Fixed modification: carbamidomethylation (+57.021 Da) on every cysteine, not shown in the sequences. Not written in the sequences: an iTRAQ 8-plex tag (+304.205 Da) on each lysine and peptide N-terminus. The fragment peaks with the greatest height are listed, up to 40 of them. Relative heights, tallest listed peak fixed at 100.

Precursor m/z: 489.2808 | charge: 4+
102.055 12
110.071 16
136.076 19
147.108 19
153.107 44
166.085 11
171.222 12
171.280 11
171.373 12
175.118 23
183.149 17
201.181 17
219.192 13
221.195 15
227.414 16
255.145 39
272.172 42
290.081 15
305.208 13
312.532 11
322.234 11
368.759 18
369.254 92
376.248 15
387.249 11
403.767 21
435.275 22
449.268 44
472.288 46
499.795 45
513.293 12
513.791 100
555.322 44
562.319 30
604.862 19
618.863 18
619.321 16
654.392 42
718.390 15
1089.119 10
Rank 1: KCEPIVM[Oxidation]TVPR
Confidence: 99%
Modifications: oxidation on M7; Chemical formula: C71[13C]14H148N22[15N]2O23S2; Theoretical neutral mass: 1953.1001 Da; Explained intensity: 57%
Assignments: Imm-E 102.055 | y1 175.118 | y2-NH3 255.145 | y2 272.172 | internal-CE 290.081 | b1++ 369.254 | b2++ 449.268 | y4 472.288 | b3++ 513.791 | y5-CH4SO 555.322 | b4++ 562.319 | b5++ 618.863 | y5 619.321 | y6-CH4SO 654.392 | y6 718.390

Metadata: The biological source of the sample is Capra hircus. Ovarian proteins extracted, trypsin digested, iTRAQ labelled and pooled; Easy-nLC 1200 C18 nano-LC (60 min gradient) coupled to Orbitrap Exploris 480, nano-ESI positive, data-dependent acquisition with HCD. Recorded for this sample: strain: Anhui white goat; material: ovary; itraq mix: prepubertal and pubertal ovaries. Digested with trypsin.